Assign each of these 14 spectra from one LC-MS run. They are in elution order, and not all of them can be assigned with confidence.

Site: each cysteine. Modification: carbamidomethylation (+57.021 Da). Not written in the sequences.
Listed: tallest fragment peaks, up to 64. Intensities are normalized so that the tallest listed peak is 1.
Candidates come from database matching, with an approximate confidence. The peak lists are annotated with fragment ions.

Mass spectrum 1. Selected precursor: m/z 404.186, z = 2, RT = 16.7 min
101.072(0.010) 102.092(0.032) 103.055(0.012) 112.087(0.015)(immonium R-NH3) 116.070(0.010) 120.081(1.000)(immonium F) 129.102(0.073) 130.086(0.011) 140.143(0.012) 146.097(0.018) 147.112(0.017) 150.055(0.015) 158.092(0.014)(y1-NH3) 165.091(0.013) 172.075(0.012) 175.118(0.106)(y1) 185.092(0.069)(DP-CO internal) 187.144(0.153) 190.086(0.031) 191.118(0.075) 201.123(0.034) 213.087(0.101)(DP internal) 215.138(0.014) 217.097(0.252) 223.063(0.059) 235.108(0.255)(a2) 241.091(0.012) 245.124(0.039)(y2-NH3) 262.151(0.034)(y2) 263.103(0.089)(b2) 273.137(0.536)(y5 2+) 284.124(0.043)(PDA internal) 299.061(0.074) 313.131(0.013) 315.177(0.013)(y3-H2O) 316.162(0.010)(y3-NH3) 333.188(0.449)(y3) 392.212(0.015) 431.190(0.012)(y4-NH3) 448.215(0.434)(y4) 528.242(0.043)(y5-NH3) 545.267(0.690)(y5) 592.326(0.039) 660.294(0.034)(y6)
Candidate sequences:
  FDPDASR: 98%

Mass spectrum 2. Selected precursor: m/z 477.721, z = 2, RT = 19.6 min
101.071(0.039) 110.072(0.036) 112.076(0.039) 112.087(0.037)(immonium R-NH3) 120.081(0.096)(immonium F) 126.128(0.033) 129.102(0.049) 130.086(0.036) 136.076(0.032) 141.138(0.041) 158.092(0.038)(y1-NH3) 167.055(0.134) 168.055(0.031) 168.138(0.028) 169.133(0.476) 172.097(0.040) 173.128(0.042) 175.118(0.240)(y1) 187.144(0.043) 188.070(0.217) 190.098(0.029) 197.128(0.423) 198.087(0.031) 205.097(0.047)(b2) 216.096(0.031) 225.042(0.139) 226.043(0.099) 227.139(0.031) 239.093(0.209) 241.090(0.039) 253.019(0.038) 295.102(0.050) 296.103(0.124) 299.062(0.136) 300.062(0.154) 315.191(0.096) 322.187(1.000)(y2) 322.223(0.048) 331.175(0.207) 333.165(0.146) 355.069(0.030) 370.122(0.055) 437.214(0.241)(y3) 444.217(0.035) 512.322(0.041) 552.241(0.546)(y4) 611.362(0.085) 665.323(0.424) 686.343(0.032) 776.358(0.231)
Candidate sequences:
  FGTPDDFR: 70%
  none of these: 30%

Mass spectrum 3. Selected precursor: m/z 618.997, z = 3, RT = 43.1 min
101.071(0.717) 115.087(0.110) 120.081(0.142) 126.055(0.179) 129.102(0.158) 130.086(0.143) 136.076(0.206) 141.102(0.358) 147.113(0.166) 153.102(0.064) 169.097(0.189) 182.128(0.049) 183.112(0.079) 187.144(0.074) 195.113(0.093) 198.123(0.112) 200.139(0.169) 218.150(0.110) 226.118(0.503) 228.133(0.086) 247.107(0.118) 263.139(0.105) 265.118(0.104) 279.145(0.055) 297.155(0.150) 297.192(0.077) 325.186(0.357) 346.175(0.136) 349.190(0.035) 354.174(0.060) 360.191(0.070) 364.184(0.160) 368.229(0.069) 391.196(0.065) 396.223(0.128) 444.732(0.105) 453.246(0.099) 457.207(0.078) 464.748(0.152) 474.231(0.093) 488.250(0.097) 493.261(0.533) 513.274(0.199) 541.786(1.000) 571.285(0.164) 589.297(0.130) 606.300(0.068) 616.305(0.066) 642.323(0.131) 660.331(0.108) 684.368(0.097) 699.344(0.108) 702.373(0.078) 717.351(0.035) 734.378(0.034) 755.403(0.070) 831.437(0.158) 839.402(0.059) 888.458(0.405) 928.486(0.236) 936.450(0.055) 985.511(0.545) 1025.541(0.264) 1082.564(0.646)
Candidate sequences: no reliable match

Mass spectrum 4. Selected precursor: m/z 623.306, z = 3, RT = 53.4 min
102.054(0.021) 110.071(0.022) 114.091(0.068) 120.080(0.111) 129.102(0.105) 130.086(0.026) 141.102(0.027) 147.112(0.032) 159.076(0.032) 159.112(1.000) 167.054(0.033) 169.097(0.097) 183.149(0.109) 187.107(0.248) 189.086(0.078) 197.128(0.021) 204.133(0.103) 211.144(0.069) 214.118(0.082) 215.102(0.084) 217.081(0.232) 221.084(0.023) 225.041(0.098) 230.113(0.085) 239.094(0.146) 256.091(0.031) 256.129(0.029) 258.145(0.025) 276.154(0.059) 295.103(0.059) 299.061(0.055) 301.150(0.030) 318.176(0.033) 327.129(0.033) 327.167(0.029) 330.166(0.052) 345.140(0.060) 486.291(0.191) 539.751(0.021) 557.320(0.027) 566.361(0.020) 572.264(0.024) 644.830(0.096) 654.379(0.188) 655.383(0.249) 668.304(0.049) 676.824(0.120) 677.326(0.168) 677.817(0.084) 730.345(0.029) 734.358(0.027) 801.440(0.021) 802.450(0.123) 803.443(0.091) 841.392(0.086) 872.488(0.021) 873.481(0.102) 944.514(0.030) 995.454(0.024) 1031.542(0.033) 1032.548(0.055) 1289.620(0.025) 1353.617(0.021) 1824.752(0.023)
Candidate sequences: unassigned

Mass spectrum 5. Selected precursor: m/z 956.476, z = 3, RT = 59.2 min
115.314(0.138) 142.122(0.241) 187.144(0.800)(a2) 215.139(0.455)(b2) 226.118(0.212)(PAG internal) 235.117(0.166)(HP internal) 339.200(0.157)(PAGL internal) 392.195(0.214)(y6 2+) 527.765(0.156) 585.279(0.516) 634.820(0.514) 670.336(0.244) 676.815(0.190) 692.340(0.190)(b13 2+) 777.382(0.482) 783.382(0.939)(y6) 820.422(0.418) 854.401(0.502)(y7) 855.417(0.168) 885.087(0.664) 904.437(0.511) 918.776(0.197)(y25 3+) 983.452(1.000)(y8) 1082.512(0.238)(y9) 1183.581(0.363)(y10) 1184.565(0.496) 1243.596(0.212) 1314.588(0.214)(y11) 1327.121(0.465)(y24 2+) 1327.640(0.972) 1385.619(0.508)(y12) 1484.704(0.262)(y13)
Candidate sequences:
  ITPAGLKESHPHDVAMTVEAPNYYAR: 90%

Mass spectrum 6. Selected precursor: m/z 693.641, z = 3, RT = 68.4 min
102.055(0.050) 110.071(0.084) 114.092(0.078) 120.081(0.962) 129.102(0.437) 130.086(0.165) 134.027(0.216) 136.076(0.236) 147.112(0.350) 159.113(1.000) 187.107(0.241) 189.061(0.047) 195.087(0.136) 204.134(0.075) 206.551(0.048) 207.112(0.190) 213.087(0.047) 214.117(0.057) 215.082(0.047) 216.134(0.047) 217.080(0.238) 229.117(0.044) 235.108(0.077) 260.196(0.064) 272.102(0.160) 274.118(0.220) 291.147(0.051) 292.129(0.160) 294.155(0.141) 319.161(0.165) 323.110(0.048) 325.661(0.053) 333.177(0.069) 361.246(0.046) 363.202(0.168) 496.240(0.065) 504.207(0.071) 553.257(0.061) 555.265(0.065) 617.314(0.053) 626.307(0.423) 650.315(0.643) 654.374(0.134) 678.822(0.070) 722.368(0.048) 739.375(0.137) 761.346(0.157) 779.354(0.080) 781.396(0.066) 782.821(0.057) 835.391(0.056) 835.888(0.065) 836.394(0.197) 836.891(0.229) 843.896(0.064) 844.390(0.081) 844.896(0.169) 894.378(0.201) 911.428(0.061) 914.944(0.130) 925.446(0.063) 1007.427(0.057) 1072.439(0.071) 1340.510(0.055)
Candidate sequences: not identified

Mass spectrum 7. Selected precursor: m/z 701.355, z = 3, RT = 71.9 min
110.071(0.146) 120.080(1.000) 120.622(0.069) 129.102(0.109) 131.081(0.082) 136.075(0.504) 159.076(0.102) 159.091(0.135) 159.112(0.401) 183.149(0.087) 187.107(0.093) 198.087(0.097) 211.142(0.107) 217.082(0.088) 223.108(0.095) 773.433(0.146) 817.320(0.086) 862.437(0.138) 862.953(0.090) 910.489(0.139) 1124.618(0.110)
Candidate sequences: no reliable match

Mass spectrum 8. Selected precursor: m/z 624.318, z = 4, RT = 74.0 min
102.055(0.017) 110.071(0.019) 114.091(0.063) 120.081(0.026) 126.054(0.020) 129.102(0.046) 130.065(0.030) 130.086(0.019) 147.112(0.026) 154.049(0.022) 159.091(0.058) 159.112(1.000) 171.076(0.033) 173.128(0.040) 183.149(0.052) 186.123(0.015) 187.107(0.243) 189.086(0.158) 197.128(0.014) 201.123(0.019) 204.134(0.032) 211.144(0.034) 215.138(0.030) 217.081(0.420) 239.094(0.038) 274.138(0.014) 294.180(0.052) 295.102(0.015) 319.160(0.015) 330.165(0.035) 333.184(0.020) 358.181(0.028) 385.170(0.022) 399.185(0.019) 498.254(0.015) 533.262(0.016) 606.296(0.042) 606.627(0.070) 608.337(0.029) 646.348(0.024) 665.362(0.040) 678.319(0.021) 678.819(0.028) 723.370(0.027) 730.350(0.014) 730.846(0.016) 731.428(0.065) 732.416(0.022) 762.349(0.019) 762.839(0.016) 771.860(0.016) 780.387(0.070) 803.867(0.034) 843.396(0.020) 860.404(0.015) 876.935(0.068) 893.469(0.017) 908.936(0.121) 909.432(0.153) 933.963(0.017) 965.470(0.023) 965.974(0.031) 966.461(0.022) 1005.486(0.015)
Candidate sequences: no confident match

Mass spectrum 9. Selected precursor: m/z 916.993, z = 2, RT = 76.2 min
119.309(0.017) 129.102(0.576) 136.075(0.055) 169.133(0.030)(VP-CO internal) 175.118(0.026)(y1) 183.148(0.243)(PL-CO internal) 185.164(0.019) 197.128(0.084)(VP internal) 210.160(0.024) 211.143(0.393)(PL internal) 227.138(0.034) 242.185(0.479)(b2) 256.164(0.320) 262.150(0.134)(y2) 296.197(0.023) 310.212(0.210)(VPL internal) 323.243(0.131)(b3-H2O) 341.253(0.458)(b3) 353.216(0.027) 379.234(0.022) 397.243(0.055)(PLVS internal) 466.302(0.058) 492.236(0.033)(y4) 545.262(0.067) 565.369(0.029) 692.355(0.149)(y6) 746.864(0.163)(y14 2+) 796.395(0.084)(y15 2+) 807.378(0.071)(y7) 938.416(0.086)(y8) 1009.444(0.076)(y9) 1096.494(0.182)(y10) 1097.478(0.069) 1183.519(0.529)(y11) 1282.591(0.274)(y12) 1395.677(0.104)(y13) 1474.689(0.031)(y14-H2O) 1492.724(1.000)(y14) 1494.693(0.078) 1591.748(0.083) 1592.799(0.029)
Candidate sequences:
  LKVPLVSSAMDTVTESR: 99%

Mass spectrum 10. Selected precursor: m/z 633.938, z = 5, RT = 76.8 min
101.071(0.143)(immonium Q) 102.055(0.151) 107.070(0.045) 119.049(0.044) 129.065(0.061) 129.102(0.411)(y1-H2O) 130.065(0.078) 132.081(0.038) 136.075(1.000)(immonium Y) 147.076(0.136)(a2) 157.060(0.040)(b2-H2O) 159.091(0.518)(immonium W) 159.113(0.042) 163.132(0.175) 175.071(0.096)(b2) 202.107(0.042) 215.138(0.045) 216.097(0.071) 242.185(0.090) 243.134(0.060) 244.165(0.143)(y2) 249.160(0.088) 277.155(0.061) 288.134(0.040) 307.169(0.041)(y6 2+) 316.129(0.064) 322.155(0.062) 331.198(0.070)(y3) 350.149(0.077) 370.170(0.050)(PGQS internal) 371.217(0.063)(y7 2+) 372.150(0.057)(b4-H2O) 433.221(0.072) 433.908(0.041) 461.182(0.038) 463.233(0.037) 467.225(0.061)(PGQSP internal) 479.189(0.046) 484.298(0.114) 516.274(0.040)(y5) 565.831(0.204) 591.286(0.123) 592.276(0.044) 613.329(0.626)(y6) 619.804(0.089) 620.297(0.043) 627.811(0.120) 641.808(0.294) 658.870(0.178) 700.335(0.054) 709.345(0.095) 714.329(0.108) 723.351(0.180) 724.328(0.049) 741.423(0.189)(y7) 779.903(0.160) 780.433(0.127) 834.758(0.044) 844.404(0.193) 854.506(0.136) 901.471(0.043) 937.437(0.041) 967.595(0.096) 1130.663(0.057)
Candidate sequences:
  SSQSLLNSRTRKNYLAWYQQKPGQSPK: 60%
  none of these: 40%

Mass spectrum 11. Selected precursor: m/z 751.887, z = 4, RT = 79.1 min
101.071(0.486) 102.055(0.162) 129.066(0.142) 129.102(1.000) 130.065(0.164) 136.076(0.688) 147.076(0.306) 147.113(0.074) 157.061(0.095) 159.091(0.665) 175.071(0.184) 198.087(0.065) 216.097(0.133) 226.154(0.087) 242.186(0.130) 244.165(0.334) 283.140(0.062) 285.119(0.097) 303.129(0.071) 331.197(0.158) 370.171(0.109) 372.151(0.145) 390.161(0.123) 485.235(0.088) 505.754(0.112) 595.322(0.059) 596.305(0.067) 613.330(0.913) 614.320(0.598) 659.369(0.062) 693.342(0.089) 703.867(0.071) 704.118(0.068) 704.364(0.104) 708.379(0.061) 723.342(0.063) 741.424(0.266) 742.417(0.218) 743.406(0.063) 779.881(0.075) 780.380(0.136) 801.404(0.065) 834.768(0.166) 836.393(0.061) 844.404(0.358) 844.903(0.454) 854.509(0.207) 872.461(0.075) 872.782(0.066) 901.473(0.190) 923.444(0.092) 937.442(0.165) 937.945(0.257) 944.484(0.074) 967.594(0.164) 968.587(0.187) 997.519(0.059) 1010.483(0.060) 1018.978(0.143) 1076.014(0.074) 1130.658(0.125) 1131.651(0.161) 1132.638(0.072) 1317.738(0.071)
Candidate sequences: no confident match

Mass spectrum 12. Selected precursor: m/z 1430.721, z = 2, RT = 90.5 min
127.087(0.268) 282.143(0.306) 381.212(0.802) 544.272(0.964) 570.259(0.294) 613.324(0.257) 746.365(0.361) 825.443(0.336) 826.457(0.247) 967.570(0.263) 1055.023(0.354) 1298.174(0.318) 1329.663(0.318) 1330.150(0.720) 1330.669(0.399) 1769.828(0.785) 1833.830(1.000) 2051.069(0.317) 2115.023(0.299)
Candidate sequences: unassigned

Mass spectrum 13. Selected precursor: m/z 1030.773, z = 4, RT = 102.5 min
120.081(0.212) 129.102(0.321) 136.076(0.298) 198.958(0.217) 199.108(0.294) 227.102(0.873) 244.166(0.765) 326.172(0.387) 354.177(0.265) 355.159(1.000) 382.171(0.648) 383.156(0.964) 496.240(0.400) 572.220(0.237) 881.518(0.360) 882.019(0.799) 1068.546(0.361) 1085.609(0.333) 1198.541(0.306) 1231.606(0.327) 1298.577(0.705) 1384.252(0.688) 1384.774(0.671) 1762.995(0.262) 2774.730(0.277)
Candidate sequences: none found

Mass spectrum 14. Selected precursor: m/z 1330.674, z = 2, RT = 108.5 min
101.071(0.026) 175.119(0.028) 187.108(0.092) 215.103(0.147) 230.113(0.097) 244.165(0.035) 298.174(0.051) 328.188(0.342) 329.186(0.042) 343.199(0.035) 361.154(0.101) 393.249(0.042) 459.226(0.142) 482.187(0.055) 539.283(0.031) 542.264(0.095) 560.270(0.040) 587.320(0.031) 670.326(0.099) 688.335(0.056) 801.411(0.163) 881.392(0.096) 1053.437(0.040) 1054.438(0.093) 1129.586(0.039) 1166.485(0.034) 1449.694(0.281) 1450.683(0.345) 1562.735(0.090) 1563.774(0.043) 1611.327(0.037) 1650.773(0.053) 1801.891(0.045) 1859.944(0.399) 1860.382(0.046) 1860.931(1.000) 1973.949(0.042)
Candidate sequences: no peptide assigned

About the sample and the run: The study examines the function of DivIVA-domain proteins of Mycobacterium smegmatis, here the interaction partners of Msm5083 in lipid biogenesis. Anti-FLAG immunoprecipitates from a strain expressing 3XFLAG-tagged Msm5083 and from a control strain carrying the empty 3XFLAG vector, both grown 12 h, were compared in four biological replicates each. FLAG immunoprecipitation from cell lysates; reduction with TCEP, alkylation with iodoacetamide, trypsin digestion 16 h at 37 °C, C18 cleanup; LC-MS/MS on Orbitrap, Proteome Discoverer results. Digestion of the proteins employed trypsin. These are HCD spectra acquired on orbitrap.